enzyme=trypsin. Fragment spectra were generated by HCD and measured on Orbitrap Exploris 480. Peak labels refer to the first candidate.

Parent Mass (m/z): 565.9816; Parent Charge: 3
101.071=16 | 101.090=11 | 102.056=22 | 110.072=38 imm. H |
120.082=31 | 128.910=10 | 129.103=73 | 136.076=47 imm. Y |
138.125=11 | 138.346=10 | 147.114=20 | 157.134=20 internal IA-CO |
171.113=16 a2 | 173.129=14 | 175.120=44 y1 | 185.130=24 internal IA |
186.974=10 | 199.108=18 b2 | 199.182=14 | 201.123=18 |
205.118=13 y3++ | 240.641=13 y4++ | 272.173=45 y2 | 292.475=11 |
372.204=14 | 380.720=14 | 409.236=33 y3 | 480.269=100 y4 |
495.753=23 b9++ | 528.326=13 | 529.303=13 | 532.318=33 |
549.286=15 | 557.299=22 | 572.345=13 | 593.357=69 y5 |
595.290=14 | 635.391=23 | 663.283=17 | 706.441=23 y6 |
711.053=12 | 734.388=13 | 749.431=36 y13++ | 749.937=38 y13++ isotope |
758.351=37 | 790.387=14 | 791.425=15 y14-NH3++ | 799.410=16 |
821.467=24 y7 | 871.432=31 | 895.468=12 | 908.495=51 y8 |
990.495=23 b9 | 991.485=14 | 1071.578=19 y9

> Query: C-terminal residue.
Arginine (R)

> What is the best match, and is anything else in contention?
- PTKANLYSDLIAHPR (99%)

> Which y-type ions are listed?
y1, y2, y3, y4, y5, y6, y7, y8, y9 and y13.

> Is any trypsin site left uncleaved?
Total missed: 1 (after K3).

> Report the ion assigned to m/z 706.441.
The peak at m/z 706.441 is y6: the last 6 residues (LIAHPR), charge 1+.

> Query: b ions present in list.
b2 and b9.